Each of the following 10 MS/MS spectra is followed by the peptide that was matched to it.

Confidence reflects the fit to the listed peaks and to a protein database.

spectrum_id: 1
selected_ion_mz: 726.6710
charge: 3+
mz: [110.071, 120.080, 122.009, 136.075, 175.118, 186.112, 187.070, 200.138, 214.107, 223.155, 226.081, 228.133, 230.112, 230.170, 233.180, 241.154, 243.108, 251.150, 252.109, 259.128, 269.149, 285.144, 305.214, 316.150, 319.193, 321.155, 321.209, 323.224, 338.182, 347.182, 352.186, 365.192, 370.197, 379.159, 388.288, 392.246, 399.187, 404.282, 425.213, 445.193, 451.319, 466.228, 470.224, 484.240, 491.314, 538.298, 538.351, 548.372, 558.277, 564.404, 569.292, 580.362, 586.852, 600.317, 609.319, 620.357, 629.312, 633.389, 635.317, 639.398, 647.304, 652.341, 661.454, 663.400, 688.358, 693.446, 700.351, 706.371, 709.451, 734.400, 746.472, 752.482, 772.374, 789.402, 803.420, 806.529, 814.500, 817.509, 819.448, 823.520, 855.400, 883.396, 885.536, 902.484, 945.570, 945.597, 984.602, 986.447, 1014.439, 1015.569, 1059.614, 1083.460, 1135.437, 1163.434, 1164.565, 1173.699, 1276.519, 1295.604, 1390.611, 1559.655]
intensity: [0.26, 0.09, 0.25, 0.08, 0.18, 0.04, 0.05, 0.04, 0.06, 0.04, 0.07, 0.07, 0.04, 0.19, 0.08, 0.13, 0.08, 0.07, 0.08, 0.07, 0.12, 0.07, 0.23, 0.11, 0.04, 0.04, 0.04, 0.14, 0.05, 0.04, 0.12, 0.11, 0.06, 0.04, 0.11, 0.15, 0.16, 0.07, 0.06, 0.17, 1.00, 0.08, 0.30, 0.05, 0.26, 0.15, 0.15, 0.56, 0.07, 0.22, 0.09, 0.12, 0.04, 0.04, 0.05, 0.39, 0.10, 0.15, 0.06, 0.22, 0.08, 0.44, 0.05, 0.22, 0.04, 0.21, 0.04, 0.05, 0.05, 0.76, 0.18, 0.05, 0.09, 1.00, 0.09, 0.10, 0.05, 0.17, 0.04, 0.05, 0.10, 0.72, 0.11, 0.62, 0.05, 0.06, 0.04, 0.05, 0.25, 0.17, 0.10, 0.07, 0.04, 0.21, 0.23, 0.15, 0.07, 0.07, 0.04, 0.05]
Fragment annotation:
789.40: y6
734.40: b4
883.40: b5
902.48: y7
652.34: y5
620.36: b3
110.07: imm. H
491.31: b2
1014.44: b6
305.21: cleaved tag
1164.57: y9
1163.43: b7
175.12: y1
1015.57: y8
392.25: b1
538.30: y4
365.19: int LHN
855.40: a5
772.37: y6-NH3
136.08: imm. Y
252.11: int HN
1295.60: y10
251.15: int LH
228.13: int NL
1276.52: b8
425.21: y3
635.32: y5-NH3
338.18: y2
986.45: a6
1135.44: a7
223.16: int LH-CO
321.16: y2-NH3
200.14: int NL-CO
Call: [+304.2071]-SVENC[+45.9877]MC[+45.9877]ILHNLSYR
Reliability: 0.90
Not ruled out: n/a
From protein: Plakophilin-1 (Pkp1, P97350) | Protein positions: 451-465

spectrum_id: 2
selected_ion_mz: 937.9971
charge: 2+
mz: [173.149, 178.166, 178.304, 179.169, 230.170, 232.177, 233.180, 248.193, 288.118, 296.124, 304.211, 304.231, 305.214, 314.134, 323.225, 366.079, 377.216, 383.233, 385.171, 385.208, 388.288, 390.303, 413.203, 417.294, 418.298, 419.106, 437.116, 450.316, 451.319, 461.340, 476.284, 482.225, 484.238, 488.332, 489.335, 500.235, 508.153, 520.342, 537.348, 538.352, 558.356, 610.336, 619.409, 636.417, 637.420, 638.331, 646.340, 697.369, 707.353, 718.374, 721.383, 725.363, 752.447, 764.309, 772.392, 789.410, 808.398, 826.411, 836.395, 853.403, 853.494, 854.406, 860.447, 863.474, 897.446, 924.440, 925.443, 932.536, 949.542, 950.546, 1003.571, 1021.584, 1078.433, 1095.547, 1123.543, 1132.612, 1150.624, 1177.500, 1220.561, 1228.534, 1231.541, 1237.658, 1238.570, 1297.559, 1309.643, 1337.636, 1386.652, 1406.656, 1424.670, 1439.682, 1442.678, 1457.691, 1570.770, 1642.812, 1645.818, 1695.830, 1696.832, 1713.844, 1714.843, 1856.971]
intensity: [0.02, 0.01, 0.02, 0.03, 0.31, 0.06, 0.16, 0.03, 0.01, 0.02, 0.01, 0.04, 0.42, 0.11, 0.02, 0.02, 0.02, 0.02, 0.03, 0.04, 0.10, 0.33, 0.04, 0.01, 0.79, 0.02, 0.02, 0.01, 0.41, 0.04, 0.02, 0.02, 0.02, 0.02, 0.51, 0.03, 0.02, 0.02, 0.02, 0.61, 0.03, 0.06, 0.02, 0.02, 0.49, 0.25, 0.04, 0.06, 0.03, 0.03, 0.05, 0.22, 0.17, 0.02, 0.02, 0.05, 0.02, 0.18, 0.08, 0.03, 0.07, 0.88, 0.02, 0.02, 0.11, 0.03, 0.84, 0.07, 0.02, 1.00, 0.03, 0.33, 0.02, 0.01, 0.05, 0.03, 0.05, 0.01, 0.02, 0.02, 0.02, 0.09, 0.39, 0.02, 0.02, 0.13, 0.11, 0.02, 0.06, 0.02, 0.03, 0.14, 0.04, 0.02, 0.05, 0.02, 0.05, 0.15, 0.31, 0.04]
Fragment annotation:
950.55: y6
854.41: b5
925.44: b6
418.30: b1
538.35: y2
489.34: b2
637.42: y3
305.21: cleaved tag
451.32: y1
1238.57: b9
390.30: a1
1021.58: y7
638.33: b3
725.36: b4
826.41: a5
752.45: y4
1457.69: y11
1337.64: b10
1386.65: y10
897.45: a6
314.13: int PTD
1237.66: y9
836.40: b5-H2O
932.54: y6-H2O
853.49: y5
1424.67: b11
697.37: a4
610.34: a3
1150.62: y8
1123.54: b8
461.34: a2
413.20: int PTDV
385.17: int SEAP
707.35: b4-H2O
500.24: int PTDVS
1132.61: y8-H2O
1003.57: y7-H2O
437.12: int AC[+45.9877]SE
296.12: int PTD-H2O
1309.64: a10
1220.56: b9-H2O
520.34: y2-H2O
619.41: y3-H2O
1439.68: y11-H2O
366.08: int C[+45.9877]SE
1406.66: b11-H2O
288.12: int SEA
1095.55: a8
Call: [+304.2071]-LAC[+45.9877]SEAPTDVSK[+304.2071]
Reliability: 0.90
Not ruled out: n/a
From protein: 182 kDa tankyrase-1-binding protein (Tnks1bp1, P58871) | Protein positions: 257-268

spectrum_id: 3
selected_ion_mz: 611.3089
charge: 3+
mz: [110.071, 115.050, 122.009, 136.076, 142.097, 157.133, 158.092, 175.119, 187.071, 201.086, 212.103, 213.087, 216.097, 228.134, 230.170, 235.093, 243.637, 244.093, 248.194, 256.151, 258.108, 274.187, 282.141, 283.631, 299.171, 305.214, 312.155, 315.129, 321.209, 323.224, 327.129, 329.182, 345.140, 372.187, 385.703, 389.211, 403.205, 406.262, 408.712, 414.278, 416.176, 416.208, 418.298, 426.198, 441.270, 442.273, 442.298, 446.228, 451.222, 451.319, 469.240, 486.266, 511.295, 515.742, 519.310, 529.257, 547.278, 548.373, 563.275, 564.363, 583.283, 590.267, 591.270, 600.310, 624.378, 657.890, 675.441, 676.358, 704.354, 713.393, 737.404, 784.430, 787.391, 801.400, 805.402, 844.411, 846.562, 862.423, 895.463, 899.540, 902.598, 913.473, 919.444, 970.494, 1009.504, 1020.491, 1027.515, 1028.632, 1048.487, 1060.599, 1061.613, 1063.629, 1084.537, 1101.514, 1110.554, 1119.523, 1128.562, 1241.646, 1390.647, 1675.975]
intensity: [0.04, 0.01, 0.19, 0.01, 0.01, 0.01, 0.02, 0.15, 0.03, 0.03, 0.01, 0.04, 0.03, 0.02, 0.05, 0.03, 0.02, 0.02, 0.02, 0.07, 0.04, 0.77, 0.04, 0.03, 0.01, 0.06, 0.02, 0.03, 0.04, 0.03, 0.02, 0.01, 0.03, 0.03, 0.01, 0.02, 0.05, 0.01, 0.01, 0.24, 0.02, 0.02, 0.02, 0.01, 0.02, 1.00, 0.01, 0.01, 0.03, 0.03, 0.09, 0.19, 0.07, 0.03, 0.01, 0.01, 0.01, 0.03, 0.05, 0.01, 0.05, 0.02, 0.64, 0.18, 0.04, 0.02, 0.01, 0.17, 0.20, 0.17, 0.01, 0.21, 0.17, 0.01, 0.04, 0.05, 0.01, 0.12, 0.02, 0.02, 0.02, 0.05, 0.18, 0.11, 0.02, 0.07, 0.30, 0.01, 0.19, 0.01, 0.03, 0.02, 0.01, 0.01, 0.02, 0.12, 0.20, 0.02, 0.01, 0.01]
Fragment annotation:
442.27: b1
274.19: y2
591.27: b2
1027.52: y10
414.28: a1
784.43: y7
1128.56: y11
704.35: b3
486.27: y4
1048.49: b7
600.31: y5
919.44: b6
676.36: a3
713.39: y6
787.39: b4-H2O
175.12: y1
862.42: b5
1119.52: b8
970.49: y9
469.24: y4-NH3
1020.49: a7
305.21: cleaved tag
844.41: b5-H2O
913.47: y8
583.28: y5-NH3
563.28: a2
403.21: b4++
110.07: imm. H
805.40: b4
213.09: int PD
258.11: int GEA
187.07: int GE
315.13: int GGEA
216.10: int TGG
515.74: b7-H2O++
372.19: y3-NH3
345.14: int TGGE
451.22: b6-H2O++
201.09: int EA
244.09: int GGE
1241.65: y12
389.21: y3
158.09: y1-NH3
243.64: y4++
312.16: int PDV
228.13: int LN
1110.55: y11-H2O
1009.50: y10-H2O
327.13: int NPD
895.46: y8-H2O
212.10: int NP
1101.51: b8-H2O
329.18: int LTGG
115.05: int GG
426.20: int NPDV
1390.65: y13
299.17: int ALN
Call: [+304.2071]-HC[+45.9877]LTGGEALNPDVR
Reliability: 0.90
Not ruled out: n/a
From protein: Acyl-coenzyme A synthetase ACSM5, mitochondrial (Acsm5, Q8BGA8) | Protein positions: 341-354

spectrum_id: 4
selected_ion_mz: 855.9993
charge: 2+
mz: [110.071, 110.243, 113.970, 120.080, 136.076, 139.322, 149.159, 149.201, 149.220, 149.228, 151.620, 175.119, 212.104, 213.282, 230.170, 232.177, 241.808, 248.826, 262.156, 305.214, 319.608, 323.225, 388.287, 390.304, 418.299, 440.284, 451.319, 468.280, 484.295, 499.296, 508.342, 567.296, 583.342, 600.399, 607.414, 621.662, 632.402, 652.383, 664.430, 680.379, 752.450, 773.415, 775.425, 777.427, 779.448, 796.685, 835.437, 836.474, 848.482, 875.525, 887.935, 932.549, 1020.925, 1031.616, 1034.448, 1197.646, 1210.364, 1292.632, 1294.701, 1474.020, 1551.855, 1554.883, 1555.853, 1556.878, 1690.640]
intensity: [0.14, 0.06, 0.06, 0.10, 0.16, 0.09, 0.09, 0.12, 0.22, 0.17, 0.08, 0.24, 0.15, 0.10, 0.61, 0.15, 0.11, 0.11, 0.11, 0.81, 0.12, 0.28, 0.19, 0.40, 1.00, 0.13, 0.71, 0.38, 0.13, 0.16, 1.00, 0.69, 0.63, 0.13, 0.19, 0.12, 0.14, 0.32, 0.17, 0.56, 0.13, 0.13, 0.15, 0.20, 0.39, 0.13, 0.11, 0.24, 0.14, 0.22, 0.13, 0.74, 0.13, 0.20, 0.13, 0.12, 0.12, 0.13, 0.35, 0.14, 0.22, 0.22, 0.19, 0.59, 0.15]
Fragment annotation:
508.34: y2
418.30: b1
305.21: cleaved tag
932.55: y7
451.32: y1
567.30: b2
680.38: b3
390.30: a1
779.45: b4
652.38: a3
836.47: b5
875.53: y6
1031.62: y8
607.41: y3
664.43: y4
212.10: int PN
Call: [+304.2071]-IC[+45.9877]IVGPNGVGK[+304.2071]
Reliability: 0.90
Not ruled out: n/a
From protein: ATP-binding cassette sub-family F member 1 (Abcf1, Q6P542) | Protein positions: 646-656

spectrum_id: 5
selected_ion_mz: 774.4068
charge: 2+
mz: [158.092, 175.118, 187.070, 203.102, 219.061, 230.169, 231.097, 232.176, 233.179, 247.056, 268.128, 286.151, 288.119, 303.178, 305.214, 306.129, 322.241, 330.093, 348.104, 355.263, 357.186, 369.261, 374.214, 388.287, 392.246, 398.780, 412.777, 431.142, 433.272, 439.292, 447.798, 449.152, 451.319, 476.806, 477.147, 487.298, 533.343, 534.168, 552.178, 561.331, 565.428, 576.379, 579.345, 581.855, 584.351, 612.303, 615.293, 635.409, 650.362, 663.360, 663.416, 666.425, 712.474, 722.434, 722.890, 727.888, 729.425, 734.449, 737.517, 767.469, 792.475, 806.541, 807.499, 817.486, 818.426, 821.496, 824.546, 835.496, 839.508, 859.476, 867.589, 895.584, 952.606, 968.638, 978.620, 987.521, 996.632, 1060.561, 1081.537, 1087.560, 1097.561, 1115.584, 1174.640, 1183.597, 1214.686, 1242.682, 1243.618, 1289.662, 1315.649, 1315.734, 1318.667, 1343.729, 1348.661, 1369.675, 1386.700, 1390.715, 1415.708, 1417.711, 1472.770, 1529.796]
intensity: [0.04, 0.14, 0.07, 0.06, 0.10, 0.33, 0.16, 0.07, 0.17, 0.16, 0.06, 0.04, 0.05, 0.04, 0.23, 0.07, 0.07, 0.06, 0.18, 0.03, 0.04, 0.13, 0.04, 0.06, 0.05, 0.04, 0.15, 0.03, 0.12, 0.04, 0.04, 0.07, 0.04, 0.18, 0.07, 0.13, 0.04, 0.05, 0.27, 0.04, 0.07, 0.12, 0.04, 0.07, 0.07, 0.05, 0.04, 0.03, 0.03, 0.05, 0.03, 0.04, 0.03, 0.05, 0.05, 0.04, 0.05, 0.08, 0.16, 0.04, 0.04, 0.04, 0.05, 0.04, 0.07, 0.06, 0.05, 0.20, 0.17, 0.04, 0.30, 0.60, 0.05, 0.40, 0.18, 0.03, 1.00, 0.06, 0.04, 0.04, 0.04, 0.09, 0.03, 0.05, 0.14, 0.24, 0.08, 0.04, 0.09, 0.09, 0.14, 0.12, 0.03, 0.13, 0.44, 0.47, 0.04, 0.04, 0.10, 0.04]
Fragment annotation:
996.63: b4
895.58: b3
968.64: a4
867.59: a3
552.18: y5
1242.68: b6
305.21: cleaved tag
348.10: int TPC[+45.9877]
978.62: b4-H2O
737.52: b1
1214.69: a6
1343.73: b7
1472.77: b8
1315.73: a7
477.15: int PC[+45.9877]TE
306.13: y3
187.07: y2-H2O
449.15: int TPC[+45.9877]T
330.09: int TPC[+45.9877]-H2O
824.55: b2
534.17: y5-H2O
288.12: y3-H2O
663.36: b7-H2O++
727.89: b8-H2O++
806.54: b2-H2O
Call: [+304.2071]-K[+304.2071]SATPC[+45.9877]TEG
Reliability: 0.90
Not ruled out: n/a
From protein: CD209 antigen-like protein B (Cd209b, Q8CJ91) | Protein positions: 317-325

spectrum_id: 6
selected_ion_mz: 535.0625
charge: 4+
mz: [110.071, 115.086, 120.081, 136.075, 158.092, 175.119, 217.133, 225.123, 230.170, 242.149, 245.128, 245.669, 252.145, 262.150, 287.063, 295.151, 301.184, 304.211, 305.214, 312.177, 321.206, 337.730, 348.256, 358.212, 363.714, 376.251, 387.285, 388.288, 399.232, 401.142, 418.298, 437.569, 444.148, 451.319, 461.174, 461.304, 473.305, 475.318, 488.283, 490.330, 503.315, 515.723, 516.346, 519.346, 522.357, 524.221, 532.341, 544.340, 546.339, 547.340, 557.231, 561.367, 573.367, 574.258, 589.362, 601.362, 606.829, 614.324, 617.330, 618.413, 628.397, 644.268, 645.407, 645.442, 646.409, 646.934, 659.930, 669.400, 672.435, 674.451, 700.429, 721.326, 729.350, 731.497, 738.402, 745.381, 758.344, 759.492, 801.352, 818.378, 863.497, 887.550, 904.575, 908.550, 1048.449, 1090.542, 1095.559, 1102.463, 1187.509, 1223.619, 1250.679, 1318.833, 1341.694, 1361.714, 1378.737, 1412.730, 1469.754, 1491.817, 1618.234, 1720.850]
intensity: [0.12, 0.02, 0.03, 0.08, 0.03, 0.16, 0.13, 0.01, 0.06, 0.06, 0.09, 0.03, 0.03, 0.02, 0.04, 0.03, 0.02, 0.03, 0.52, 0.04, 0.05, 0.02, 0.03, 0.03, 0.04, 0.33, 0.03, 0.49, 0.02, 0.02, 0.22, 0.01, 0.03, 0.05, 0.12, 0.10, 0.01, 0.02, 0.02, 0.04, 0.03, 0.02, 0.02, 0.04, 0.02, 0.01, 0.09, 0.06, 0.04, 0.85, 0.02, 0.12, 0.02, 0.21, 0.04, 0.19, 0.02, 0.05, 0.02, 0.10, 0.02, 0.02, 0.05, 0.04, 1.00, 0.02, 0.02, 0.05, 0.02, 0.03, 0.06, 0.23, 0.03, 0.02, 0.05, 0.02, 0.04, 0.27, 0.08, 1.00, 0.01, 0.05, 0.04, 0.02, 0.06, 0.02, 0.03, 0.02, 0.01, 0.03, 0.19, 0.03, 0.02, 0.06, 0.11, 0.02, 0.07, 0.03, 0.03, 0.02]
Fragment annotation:
818.38: y6
646.41: b3
547.34: b2
305.21: cleaved tag
759.49: b4
721.33: y5
418.30: b1
574.26: y4
1250.68: y7
175.12: y1
217.13: int PF-CO
110.07: imm. H
561.37: int QK[+304.2071]
461.17: y3
1378.74: y8
618.41: a3
245.13: int PF
801.35: y6-NH3
242.15: int LQ
1361.71: y8-NH3
887.55: b5
519.35: a2
287.06: int C[+45.9877]H
312.18: y2
1491.82: y9
120.08: imm. F
444.15: y3-NH3
674.45: int LQK[+304.2071]
295.15: y2-NH3
158.09: y1-NH3
358.21: int PFI
644.27: int PFIC[+45.9877]H
628.40: b3-H2O
557.23: y4-NH3
731.50: a4
617.33: y7-NH3++
Call: [+304.2071]-IEVLQK[+304.2071]PFIC[+45.9877]HR
Reliability: 0.90
Not ruled out: n/a
From protein: Peptidyl-prolyl cis-trans isomerase FKBP14 (Fkbp14, P59024) | Protein positions: 29-40

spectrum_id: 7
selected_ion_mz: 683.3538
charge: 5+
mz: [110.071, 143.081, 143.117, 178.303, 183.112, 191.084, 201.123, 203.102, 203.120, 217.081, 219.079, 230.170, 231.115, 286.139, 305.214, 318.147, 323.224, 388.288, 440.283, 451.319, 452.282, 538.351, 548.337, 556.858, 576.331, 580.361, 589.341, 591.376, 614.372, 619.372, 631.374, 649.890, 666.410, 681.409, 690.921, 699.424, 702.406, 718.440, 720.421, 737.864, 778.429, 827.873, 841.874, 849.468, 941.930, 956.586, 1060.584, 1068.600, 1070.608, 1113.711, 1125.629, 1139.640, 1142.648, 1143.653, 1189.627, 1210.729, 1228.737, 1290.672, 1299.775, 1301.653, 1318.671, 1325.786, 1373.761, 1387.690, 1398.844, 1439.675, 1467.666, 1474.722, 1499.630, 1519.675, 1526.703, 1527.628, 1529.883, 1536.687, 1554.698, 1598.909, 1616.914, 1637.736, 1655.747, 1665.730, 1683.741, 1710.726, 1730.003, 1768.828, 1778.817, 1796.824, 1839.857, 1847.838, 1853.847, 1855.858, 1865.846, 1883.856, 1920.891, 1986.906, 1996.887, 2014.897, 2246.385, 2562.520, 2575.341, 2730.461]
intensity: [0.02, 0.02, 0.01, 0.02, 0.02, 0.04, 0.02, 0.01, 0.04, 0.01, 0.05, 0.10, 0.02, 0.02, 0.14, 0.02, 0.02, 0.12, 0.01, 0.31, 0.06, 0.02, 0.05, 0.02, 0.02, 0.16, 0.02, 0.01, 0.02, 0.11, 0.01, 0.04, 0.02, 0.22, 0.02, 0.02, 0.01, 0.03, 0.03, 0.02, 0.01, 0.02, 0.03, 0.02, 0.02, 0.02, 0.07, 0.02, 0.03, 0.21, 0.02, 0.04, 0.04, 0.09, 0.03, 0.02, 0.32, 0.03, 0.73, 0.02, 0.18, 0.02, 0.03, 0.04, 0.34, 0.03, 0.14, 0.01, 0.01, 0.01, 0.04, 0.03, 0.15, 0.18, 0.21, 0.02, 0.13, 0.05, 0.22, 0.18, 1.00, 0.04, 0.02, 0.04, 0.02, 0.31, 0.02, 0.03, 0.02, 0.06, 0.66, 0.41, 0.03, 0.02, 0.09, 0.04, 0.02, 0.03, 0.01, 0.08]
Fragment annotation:
1683.74: b11
1299.78: y6
1865.85: b13-H2O
1883.86: b13
1398.84: y7
1228.74: y5
451.32: y1
1796.82: b12
681.41: y3
1655.75: a11
1554.70: b10
1113.71: y4
1536.69: b10-H2O
1318.67: b8
1665.73: b11-H2O
580.36: y2
1529.88: y8
1467.67: b9
305.21: cleaved tag
1616.91: y9
619.37: int ADK[+304.2071]
1996.89: b14-H2O
1060.58: b6
452.28: b1
1855.86: a13
548.34: int DK[+304.2071]
219.08: int SM
203.12: int MV-CO
1526.70: a10
191.08: int SM-CO
1768.83: a12
2014.90: b14
1189.63: b7
1290.67: a8
1439.68: a9
718.44: int VADK[+304.2071]
720.42: int ADK[+304.2071]T
1730.00: y10
110.07: imm. H
201.12: int TV
286.14: int VAD
589.34: b2
183.11: int TV-H2O
231.12: int MV
690.92: y7-H2O++
318.15: int SMV
1210.73: y5-H2O
1778.82: b12-H2O
1986.91: a14
1598.91: y9-H2O
1301.65: b8-NH3
217.08: int SE
778.43: int DK[+304.2071]TE
Call: [+304.2071]-FHTVRDEEC[+45.9877]SELSMVADK[+304.2071]TEK[+304.2071]
Reliability: 0.90
Not ruled out: n/a

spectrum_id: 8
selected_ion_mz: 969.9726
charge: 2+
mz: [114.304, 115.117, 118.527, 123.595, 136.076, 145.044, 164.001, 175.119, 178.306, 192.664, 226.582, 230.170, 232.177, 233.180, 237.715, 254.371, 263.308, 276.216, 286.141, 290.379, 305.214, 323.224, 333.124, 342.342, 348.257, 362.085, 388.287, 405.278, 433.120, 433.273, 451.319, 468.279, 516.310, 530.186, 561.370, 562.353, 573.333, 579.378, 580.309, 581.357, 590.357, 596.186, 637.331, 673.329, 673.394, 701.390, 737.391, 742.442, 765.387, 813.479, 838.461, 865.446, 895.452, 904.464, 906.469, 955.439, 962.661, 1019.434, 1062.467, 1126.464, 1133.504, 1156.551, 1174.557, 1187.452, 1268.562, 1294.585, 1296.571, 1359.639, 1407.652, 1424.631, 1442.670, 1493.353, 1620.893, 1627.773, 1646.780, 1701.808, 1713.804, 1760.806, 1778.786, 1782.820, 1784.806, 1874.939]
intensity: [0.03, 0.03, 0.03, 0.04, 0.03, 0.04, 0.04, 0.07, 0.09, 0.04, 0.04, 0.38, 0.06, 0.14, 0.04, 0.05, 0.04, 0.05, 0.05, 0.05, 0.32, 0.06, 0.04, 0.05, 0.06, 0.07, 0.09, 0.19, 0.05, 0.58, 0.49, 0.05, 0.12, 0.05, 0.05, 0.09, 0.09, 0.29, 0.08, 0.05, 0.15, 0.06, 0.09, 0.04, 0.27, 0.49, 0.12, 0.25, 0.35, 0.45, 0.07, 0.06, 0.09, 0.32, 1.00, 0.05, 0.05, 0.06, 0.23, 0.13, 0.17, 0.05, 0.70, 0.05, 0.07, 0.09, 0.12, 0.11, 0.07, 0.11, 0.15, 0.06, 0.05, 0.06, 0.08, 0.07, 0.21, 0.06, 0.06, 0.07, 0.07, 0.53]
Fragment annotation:
1174.56: y7
433.27: b1
701.39: b4-CH4SO
451.32: y1
813.48: y4
765.39: b4
305.21: cleaved tag
579.38: y2
742.44: y3
1062.47: b7-CH4SO
405.28: a1
1133.50: b8-CH4SO
1442.67: y10-CH4SO
1126.46: b7
1296.57: b9-CH4SO
516.31: b2-CH4SO
737.39: a4
1359.64: y9
1424.63: b10-CH4SO
573.33: b3-CH4SO
637.33: b3
562.35: y2-NH3
580.31: b2
362.09: int PC[+45.9877]D
596.19: int PC[+45.9877]DAY
433.12: int PC[+45.9877]DA
561.37: y2-H2O
1156.55: y7-H2O
333.12: int M[+15.9949]GQ
136.08: imm. Y
Call: [+304.2071]-QM[+15.9949]GQPC[+45.9877]DAYQK[+304.2071]
Reliability: 0.90
Not ruled out: n/a
From protein: Desmoplakin (Dsp, E9Q557) | Protein positions: 142-152

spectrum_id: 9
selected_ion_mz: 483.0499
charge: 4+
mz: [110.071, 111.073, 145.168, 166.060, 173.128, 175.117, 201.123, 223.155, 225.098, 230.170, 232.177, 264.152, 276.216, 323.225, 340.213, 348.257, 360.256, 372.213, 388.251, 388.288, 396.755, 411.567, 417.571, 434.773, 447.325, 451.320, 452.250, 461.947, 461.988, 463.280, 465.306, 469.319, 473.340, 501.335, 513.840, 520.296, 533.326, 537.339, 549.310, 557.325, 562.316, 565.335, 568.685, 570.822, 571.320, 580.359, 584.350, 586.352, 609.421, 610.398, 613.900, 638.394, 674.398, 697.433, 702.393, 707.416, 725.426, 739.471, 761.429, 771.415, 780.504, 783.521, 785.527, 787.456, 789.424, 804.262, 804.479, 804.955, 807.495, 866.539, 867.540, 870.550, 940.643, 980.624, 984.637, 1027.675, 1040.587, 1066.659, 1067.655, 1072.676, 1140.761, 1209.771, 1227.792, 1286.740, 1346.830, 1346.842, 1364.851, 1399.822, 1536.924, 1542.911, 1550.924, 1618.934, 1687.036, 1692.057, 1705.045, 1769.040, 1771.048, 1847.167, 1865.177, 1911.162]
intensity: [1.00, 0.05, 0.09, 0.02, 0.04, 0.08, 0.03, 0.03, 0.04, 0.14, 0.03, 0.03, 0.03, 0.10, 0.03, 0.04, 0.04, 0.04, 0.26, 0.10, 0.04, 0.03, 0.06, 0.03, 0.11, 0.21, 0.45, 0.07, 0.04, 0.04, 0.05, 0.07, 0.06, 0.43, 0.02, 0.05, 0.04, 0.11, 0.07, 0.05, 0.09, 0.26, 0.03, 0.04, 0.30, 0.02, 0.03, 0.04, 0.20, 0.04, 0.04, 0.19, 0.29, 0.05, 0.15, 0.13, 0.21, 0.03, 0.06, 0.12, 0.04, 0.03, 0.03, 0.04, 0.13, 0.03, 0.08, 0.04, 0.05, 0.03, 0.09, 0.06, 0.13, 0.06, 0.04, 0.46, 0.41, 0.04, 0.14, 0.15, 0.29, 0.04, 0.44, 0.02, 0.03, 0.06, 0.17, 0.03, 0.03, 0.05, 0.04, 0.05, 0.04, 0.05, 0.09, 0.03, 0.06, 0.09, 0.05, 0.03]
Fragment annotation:
110.07: imm. H
1027.68: y4
452.25: b1
1227.79: y6
501.34: b2-CH4SO
674.40: a3
1140.76: y5
565.34: b2
725.43: b4-CH4SO
451.32: y1
638.39: b3-CH4SO
1364.85: y7
702.39: b3
940.64: y3
789.42: b4
771.42: b4-H2O
537.34: a2
1346.84: y7-H2O
761.43: a4
111.07: imm. H M+1
173.13: int SL-CO
1209.77: y6-H2O
225.10: int HS
201.12: int SL
739.47: y8++
Call: (tmtpro)-M(ox)IHSLSGK(tmtpro)K(tmtpro)
Reliability: 0.99
Not ruled out: n/a
From protein: Kynurenine 3-monooxygenase (Kmo, Q91WN4) | Protein positions: 86-94

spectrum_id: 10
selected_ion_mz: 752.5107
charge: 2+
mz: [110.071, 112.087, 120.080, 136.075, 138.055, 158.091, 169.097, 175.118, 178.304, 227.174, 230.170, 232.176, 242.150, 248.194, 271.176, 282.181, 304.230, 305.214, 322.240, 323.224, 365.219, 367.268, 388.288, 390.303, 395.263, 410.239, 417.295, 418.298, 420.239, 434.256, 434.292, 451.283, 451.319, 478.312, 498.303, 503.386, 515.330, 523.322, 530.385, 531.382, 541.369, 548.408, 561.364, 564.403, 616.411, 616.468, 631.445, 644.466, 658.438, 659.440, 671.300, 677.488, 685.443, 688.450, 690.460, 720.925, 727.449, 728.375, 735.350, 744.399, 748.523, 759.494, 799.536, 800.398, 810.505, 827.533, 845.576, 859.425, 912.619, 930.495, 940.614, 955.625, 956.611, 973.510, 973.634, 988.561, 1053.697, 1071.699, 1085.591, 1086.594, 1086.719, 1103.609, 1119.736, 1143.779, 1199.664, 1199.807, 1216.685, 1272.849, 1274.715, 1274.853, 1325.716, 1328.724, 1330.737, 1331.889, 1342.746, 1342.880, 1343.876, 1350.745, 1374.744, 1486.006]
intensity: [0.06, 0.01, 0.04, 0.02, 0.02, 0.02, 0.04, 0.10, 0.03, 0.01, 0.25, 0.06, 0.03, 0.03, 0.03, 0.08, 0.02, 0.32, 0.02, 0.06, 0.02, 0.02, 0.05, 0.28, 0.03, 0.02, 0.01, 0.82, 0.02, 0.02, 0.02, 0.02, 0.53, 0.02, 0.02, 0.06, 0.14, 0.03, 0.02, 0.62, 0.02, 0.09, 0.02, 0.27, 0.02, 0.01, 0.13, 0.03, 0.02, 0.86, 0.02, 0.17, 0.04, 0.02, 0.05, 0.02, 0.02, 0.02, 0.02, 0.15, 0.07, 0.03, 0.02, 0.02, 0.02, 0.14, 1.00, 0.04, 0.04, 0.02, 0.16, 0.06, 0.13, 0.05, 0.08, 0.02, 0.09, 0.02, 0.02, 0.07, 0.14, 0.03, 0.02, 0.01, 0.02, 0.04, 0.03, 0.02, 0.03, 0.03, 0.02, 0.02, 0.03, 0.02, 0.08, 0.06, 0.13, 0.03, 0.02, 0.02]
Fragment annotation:
845.58: y5
659.44: b3
418.30: b1
531.38: b2
451.32: y1
305.21: cleaved tag
390.30: a1
564.40: y2
677.49: y3
940.61: b6
827.53: b5
1086.72: y7
631.45: a3
956.61: y6-NH3
1053.70: b7
973.63: y6
282.18: int PAL
748.52: y4
503.39: a2
912.62: a6
169.10: int PA
242.15: int LQ
395.26: int PALL
810.51: b5-NH3
799.54: a5
410.24: int LQPA
434.29: y1-NH3
227.17: int LL
Call: (tmtpro)-LLQPALLK(tmtpro)
Reliability: 0.95
Not ruled out: n/a

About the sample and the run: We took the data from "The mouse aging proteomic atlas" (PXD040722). The sample was taken from Mus musculus. The digestion used trypsin. What were the spectra measured on? Orbitrap Fusion Lumos.